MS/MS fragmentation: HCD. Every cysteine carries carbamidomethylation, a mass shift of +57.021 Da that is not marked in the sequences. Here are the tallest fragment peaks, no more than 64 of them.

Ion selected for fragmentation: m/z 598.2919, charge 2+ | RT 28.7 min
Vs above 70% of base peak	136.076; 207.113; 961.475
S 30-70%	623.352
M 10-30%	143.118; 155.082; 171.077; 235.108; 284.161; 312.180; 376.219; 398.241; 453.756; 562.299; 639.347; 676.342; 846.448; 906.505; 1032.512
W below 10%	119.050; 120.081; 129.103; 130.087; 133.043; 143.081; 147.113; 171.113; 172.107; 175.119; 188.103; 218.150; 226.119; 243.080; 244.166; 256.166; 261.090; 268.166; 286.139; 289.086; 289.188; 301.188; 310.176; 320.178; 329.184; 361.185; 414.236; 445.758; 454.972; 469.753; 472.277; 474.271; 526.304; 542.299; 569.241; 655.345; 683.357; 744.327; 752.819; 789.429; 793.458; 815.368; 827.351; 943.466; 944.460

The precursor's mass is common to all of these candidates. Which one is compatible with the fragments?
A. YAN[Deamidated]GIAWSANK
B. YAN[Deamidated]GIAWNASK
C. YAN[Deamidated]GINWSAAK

C
Match counts for b and y ions: 7 for A, 7 for B and 11 for C.

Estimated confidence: firm
Identified fragments: y1-H2O (129.103), y1-NH3 (130.087), Imm-Y (136.076), AA internal (143.081), GI-CO internal (143.118), y1 (147.113), GI internal (171.113), a2 (207.113), y2 (218.150), b2 (235.108), N[Deamidated]GI internal (286.139), y3 (289.188), y4 (376.219), y5 (562.299), y6 (676.342), y7 (789.429), y8 (846.448), y9-H2O (943.466), y9 (961.475), y10 (1032.512)